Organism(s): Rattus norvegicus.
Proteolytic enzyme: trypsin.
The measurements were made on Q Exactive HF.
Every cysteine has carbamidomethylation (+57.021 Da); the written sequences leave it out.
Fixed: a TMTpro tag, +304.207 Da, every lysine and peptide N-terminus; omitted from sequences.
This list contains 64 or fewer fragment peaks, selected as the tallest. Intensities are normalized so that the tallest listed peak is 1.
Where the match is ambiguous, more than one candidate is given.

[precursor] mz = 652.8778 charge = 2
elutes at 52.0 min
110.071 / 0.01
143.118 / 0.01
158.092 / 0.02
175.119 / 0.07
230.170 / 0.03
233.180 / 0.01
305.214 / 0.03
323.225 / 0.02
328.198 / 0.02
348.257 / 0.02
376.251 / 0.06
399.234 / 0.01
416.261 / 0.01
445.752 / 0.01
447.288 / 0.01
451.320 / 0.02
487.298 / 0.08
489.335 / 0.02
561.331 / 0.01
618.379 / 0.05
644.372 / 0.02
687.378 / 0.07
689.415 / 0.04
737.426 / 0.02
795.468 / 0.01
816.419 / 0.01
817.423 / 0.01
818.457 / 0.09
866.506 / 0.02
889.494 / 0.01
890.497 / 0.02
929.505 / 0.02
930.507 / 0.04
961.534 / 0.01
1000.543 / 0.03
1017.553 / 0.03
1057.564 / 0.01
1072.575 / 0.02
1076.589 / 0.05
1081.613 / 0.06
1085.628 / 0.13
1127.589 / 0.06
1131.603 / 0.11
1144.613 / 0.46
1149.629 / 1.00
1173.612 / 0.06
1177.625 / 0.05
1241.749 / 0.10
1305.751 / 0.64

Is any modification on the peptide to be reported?
No.

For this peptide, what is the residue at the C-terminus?
R (arginine).

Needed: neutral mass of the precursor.
Computed: 1303.741 Da. Method: (m/z − 1.00728) × 2.

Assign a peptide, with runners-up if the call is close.
* ALEAEAAGLR (confidence 99%)

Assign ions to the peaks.
158.092 y1-NH3+, 175.119 y1+, 305.214 cleaved tag, 328.198 y3-NH3+, 348.257 a1+, 376.251 b1+, 399.234 y4-NH3+, 416.261 y4+, 487.298 y5+, 489.335 b2+, 618.379 b3+, 687.378 y7+, 689.415 b4+, 816.419 y8+, 817.423 y8+ iso1, 818.457 b5+, 889.494 b6+, 929.505 y9+, 1017.553 b8+

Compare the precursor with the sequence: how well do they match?
Taking 652.8783 as the calculated m/z, the error equals -0.8 ppm.